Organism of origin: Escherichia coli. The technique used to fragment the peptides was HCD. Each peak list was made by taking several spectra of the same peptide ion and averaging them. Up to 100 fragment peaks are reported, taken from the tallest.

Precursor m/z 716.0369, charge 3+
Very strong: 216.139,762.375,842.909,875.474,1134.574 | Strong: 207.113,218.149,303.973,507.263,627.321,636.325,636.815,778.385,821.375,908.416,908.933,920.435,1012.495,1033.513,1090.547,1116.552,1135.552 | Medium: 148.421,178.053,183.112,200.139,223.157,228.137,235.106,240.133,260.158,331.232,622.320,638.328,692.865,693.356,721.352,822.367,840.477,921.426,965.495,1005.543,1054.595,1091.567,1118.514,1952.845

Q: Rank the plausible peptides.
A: SFVDRSEVLTHIGNEMLAK
Confidence: almost certain

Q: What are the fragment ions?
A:
y2-H2O: 200.14
a2: 207.11
y2: 218.15
b2: 235.11
y3: 331.23
b11-H2O++: 627.32
b11++: 636.33
b11++ isotope: 636.82
b12++: 692.87
b12++ isotope: 693.36
b13++: 721.35
y7: 762.38
b14++: 778.39
b7: 821.38
b7 isotope: 822.37
b15++: 842.91
y8: 875.47
b16++: 908.42
b8: 920.44
b8 isotope: 921.43
y9: 1012.50
b9: 1033.51
b10-H2O: 1116.55
b10: 1134.57

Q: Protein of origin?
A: PTS system galactitol-specific EIIA component (gatA, P69828), residues 11 to 29.

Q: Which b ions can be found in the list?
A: b2, b7, b8, b9, b10, b11, b12, b13, b14, b15 and b16.

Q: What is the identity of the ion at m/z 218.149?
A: The ion observed at m/z 218.149 is y2. It represents the last 2 residues (AK), charge 1+.

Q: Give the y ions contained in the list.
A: y2, y3, y7, y8 and y9.